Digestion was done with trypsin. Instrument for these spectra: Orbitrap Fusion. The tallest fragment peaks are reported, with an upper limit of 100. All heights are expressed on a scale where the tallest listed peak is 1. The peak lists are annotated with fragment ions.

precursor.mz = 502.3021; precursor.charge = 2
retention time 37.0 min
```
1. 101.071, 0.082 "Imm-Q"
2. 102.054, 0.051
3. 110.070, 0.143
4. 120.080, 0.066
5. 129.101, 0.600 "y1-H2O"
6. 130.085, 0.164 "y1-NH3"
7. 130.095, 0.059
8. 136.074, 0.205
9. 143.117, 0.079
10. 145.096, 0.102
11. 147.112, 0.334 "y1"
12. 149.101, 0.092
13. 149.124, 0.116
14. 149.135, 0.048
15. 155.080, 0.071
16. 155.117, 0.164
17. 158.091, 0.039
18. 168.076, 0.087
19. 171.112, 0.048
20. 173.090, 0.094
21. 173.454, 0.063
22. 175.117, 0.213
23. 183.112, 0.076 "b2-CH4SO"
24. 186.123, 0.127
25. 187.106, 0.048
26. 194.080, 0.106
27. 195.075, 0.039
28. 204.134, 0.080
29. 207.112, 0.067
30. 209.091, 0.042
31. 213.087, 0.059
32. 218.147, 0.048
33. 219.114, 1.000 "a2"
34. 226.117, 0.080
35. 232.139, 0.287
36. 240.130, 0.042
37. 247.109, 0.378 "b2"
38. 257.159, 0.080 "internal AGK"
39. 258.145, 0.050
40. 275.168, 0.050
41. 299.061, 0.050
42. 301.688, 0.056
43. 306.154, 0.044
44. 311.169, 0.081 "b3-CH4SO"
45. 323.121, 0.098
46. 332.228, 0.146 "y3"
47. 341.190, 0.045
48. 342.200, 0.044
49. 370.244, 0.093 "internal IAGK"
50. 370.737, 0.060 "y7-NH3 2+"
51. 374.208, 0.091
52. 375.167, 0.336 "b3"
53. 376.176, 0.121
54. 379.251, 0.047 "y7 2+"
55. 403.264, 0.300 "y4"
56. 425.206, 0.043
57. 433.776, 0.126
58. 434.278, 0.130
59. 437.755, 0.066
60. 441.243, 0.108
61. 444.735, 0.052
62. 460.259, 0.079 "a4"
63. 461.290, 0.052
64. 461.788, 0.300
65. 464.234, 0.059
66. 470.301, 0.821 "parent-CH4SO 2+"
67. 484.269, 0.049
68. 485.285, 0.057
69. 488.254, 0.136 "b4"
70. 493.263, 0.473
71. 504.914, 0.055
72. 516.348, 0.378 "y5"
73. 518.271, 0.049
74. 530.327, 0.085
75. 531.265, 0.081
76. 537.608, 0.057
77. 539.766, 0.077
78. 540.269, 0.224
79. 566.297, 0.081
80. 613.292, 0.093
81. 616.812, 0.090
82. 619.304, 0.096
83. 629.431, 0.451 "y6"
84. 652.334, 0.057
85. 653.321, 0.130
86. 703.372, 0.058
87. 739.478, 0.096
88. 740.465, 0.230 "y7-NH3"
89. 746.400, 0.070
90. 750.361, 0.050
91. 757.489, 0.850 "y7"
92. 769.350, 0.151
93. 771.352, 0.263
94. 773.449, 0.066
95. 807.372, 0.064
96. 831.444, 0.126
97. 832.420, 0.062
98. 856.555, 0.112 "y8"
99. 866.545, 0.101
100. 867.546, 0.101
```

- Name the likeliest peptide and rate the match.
  1. M(ox)VQIIAGKK [very high]

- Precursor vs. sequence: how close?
  The m/z should be 502.3021 in theory, so the error is +0.1 ppm.

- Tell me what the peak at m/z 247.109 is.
  Peak m/z 247.109 -> b2: the first 2 residues (MV), charge 1+.

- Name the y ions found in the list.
  y1, y3, y4, y5, y6, y7 and y8.